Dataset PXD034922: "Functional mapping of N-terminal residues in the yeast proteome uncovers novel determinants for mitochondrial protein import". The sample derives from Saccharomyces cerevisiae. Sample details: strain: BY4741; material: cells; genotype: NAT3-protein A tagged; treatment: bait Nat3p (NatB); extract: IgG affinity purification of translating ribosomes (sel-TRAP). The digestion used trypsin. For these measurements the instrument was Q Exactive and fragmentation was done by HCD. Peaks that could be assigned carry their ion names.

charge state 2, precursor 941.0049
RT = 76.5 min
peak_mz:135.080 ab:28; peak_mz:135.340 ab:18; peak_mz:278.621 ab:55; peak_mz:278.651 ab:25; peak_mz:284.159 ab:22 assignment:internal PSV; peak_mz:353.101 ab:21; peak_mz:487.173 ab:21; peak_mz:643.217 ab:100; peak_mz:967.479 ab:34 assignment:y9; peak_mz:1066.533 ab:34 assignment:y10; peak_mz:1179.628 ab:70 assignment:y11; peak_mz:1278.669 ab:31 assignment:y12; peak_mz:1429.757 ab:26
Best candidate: FTAPSVVLVASELYEGAK, 0.60
Precursor neutral mass: 1879.995 Da